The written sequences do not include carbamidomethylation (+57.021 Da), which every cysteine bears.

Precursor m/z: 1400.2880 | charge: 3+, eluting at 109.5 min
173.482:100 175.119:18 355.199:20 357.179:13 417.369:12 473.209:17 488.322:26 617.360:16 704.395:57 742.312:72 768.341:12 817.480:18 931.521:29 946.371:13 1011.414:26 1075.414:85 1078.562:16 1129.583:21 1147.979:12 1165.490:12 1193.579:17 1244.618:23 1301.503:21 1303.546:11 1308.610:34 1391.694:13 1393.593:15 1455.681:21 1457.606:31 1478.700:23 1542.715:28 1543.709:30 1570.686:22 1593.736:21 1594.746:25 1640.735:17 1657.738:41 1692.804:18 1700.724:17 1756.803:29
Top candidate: SRDNGPDGM[Oxidation]EPEGVIESNWNEIVDSFDDM[Oxidation]NLSESLLR, near certain
Elemental formula: C174H268N48O69S2; Theoretical neutral mass: 4197.8379 Da; Cleavages seen: 21 of 36; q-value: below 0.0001; Precursor neutral mass: 4197.842 Da; Order not shown by the fragments: S1-N4, G5-D7, G8-M9, P11-E12, G13-V14, E16-E21, S34-L36
Labelled peaks: 175.119 is y1, 357.179 is int NEI, 473.209 is b4, 488.322 is y4, 617.360 is y5, 704.395 is y6, 742.312 is b7, 817.480 is y7, 931.521 is y8, 946.371 is b9, 1011.414 is b10-CH4SO, 1075.414 is b10, 1078.562 is y9, 1129.583 is y10-CH4SO, 1165.490 is b21^2, 1193.579 is y10, 1244.618 is y11-CH4SO, 1301.503 is b12, 1308.610 is y11, 1393.593 is b14-CH4SO, 1455.681 is y12, 1457.606 is b14, 1542.715 is y13, 1543.709 is y13 M+1, 1570.686 is b15, 1593.736 is y14-CH4SO, 1594.746 is y14-CH4SO M+1, 1657.738 is y14, 1692.804 is y15-CH4SO, 1756.803 is y15

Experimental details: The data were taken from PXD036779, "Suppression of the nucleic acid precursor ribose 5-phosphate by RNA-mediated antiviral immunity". Sample species: Homo sapiens. Sample details: strain: HEK293 (PKR suppressed); material: cells; time: 48 h after transfection; extract: GFP-Trap pull-down, tryptic digest. The proteins were cleaved with trypsin. Mass spectrometer used: Orbitrap Fusion.